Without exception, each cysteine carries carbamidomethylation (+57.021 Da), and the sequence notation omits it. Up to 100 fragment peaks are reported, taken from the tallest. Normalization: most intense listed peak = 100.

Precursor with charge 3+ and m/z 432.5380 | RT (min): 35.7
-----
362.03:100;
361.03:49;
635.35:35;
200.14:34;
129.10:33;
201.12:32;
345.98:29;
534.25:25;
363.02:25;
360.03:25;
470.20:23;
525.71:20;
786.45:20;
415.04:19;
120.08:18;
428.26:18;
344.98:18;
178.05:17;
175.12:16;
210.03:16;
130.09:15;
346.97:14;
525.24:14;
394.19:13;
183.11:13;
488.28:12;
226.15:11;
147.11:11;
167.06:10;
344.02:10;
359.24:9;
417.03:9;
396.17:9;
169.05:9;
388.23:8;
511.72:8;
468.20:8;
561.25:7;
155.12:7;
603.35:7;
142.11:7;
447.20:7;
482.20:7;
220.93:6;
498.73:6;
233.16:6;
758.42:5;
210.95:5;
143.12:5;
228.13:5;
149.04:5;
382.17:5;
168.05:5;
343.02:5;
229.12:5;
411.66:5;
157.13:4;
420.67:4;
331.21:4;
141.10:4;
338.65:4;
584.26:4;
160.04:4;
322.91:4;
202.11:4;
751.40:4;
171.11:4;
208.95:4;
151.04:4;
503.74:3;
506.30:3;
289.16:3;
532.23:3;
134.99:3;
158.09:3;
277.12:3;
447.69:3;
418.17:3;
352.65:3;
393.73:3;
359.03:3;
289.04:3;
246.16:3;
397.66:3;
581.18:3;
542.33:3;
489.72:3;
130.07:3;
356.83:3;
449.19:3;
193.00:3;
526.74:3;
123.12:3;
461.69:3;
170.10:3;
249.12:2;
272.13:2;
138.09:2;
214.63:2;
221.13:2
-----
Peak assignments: nothing assigned
Likeliest peptide: none found

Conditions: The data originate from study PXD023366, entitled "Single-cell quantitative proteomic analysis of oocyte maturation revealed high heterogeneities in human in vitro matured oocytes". Organism(s): Homo sapiens. The sample: material: oocyte (single cell); time: metaphase II; treatment: in vivo maturation. Proteins were cut into peptides with trypsin. Spectra were acquired by HCD fragmentation; the instrument was Q Exactive HF.